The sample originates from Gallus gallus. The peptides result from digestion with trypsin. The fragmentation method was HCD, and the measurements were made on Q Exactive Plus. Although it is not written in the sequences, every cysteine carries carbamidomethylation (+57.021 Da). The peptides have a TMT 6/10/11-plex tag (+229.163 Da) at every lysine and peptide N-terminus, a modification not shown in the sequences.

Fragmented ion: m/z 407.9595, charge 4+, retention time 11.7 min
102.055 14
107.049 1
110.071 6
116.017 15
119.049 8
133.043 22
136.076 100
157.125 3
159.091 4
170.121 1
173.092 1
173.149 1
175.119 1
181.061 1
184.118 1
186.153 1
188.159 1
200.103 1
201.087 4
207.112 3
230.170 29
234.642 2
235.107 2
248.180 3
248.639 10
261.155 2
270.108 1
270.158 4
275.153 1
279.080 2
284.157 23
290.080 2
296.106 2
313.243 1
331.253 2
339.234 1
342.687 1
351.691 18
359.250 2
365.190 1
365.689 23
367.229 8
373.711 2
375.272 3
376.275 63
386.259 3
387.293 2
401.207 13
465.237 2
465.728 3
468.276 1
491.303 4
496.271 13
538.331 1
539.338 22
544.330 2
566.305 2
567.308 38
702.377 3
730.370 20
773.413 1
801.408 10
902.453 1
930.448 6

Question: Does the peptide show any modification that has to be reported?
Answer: Nope.

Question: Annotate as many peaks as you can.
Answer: 102.055 [imm E] | 110.071 [imm H] | 133.043 [imm C(cam)] | 136.076 [imm Y] | 173.092 [internal EA-CO] | 184.118 [b1^2] | 201.087 [internal EA] | 207.112 [internal AY-CO] | 230.170 [tag ion] | 235.107 [internal AY] | 248.639 [b2^2] | 275.153 [b3-H2O^2] | 284.157 [b3^2] | 290.080 [internal EC] | 339.234 [a1] | 359.250 [y1-NH3] | 365.689 [b4^2] | 367.229 [b1] | 376.275 [y1] | 401.207 [b5^2] | 465.728 [b6^2] | 468.276 [a2] | 496.271 [b2] | 539.338 [y2] | 567.308 [b3] | 702.377 [a4] | 730.370 [b4] | 773.413 [a5] | 801.408 [b5] | 902.453 [a6] | 930.448 [b6]

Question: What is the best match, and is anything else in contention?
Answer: HEAYAECYK
Match confidence: very strong, 99%
Lower-ranked matches: none

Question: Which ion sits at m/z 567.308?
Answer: Peak m/z 567.308 -> b3: the first 3 residues (HEA), charge 1+.